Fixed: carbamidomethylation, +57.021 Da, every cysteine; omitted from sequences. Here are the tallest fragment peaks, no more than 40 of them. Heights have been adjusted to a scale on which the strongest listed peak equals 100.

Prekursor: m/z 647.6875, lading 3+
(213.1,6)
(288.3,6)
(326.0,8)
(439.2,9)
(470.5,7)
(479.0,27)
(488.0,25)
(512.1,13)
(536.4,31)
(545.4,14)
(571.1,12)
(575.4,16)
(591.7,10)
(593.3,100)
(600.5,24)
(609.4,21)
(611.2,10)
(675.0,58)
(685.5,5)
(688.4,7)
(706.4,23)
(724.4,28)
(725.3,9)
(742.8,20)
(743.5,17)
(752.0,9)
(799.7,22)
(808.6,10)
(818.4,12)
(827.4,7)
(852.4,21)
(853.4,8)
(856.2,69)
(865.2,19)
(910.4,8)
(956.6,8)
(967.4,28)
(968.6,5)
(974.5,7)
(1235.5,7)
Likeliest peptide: VLLIDAVQDPGNLGTM[Oxidation]IR
Probability correct: 0.99
Modifications: oxidation on M16 | Chemical formula: C84H145N23O27S | Theoretical neutral mass: 1940.0401 Da | Mass error: +0.3 ppm | Intensity explained: 85% | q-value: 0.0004 | Protein's organism: Bacillus subtilis | Precursor neutral mass: 1940.041 Da | Order not fixed by the main ion series: V1-L2, D5-V7, P10-N12, T15-M16, I17-R18
Annotation: b2+ (213.1) | y2+ (288.3) | b3+ (326.0) | b4+ (439.2) | y9-H2O++ (479.0) | y9++ (488.0) | y4+ (536.4) | y10++ (545.4) | y5+ (593.3) | y11-H2O++ (600.5) | y11++ or b12-H2O++ (609.4) | b13++ (675.0) | y13-H2O++ (685.5) | y6-H2O+ (688.4) | y6+ (706.4) | b7+ (724.4) | b7+ isotope (725.3) | y14-H2O++ (742.8) | y14++ (752.0) | y15++ (808.6) | b16-H2O++ (818.4) | b16++ (827.4) | b8+ (852.4) | b8+ isotope (853.4) | y16-H2O++ (856.2) | y16++ (865.2) | y9-H2O+ (956.6) | b9+ (967.4) | b9+ isotope (968.6) | y9+ (974.5) | b12+ (1235.5)

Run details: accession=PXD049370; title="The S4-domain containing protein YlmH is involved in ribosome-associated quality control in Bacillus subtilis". Species of origin: Bacillus subtilis subsp. subtilis str. 168. Sample conditions: strain: 168; material: cells; medium: LB; extract: anti-FLAG affinity pull-down, in-gel tryptic digest. The peptides come from proteins digested with trypsin. Which instrument? Q Exactive Plus. Expect fragment mass errors of up to 0.5 m/z.